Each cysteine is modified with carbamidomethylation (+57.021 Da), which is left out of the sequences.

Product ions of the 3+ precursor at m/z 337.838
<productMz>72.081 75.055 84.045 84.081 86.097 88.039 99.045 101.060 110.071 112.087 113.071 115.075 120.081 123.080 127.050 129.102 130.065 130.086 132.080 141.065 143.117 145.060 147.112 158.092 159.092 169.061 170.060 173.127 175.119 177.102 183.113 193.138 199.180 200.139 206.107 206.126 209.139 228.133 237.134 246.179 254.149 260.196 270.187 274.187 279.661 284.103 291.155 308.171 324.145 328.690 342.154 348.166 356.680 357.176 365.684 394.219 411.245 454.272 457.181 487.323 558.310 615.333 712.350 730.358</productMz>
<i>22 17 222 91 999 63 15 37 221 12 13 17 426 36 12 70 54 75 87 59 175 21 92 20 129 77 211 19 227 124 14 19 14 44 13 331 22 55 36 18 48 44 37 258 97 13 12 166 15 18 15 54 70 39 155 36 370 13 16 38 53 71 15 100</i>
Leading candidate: [+42.0106]-AAPM[+15.9949]ATHVR
Estimated probability: 0.70
Precursor neutral mass: 1010.492 Da
Peak assignments:
immonium V 72.081
immonium H 110.071
immonium R-NH3 112.087
y1-NH3+ 158.092
y1+ 175.119
y3++ 206.126
a3+ 254.149
y2+ 274.187
y6-H2O++ 356.680
y6-NH3++ 357.176
y6++ 365.684
y3-NH3+ 394.219
y3+ 411.245
y6-H2O+ 712.350
y6+ 730.358

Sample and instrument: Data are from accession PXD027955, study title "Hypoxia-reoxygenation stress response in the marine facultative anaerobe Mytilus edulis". The sample under study is from Mytilus edulis. Cleaved with trypsin. Acquisition instrument: Q Exactive.